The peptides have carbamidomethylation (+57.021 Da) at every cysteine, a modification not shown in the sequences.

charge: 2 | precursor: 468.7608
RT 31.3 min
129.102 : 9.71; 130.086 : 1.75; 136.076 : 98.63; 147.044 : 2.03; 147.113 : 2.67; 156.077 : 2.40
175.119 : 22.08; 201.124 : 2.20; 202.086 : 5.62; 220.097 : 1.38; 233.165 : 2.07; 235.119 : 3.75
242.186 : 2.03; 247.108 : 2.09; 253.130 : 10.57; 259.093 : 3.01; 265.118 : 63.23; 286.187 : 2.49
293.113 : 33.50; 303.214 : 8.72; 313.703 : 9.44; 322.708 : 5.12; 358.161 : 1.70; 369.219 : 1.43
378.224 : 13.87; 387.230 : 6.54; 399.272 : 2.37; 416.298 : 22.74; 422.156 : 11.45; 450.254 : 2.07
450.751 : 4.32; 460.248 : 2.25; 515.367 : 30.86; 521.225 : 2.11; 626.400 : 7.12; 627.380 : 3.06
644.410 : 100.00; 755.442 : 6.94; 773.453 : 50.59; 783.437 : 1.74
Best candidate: YEEVLKR (prob. 99%)
Theoretical neutral mass: 935.5076 Da | Precursor error: -0.6 ppm | Backbone bonds with an ion: 6 of 6 | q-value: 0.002 | Specificity: one end was not made by the enzyme | Order not fixed by the main ion series: none
Assignments: [(136.076, "imm(Y)"), (175.119, "y1"), (242.186, "int LK"), (259.093, "int EE"), (265.118, "a2"), (286.187, "y2-NH3"), (293.113, "b2"), (303.214, "y2"), (313.703, "y5-H2O++"), (322.708, "y5++"), (358.161, "int EEV"), (378.224, "y6-H2O++"), (387.230, "y6++"), (399.272, "y3-NH3"), (416.298, "y3"), (422.156, "b3"), (460.248, "precursor-NH3++"), (515.367, "y4"), (521.225, "b4"), (626.400, "y5-H2O"), (627.380, "y5-NH3"), (644.410, "y5"), (755.442, "y6-H2O"), (773.453, "y6")]

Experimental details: Species in the dataset: Sulfurospirillum multivorans and Sulfurospirillum cavolei NBRC 109482. Sample conditions: material: cells; extract: crude extract, short SDS gel cleanup. The proteins were cleaved with trypsin. Acquisition: HCD on Orbitrap Fusion.